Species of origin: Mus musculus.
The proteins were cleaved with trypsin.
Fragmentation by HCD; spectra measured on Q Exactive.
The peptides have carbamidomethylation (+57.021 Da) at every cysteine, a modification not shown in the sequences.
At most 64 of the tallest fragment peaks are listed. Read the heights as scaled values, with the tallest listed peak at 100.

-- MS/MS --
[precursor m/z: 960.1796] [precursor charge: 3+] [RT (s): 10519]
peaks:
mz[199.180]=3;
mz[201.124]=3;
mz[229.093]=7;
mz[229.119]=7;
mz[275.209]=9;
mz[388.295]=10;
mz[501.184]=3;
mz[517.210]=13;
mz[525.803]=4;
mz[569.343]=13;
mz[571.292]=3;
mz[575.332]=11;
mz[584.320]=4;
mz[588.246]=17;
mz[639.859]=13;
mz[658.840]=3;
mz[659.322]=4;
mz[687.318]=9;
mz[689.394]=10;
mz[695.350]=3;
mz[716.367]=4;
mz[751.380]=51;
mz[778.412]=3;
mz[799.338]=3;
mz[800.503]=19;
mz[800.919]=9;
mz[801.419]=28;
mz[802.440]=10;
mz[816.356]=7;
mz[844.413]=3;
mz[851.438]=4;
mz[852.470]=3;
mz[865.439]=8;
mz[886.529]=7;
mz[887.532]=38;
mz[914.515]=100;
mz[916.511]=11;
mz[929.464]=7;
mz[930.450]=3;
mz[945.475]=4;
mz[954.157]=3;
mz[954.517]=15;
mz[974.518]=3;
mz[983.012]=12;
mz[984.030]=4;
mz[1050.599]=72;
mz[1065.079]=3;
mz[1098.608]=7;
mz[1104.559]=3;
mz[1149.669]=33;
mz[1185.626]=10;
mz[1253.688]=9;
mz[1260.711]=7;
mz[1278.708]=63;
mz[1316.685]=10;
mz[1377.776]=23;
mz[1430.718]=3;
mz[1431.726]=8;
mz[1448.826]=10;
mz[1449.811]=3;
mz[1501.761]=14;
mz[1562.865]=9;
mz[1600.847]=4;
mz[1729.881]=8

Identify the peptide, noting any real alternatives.
1. ADRIITMLPSSMNAVEVYSGANGILKK	0.99

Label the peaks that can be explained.
int VE-CO (201.124), int VE (229.119), y2 (275.209), y3 (388.295), int PSSMN (517.210), y10^2+ (525.803), b5 (569.343), y11^2+ (575.332), b11-H2O^2+ (584.320), int PSSMNA (588.246), y12^2+ (639.859), b12^2+ (658.840), y13^2+ (689.394), b14^2+ (751.380), y8 (800.503), b15^2+ (800.919), b7 (801.419), b16^2+ (865.439), y9 (887.532), b8 (914.515), precursor-NH3^3+ (954.517), y19^2+ (983.012), y10 (1050.599), b10 (1098.608), y11 (1149.669), b11 (1185.626), y12-H2O (1260.711), y12 (1278.708), b12 (1316.685), y13 (1377.776), b13 (1430.718), y14 (1448.826), b14 (1501.761), y15 (1562.865), b15 (1600.847), b16 (1729.881)

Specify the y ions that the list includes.
y2, y3, y8, y9, y10, y11, y12, y13, y14, y15 and y19.

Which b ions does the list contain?
b5, b7, b8, b10, b11, b12, b13, b14, b15 and b16.

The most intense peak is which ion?
The signal at m/z 914.515 corresponds to b8, namely the first 8 residues (ADRIITML), charge 1+.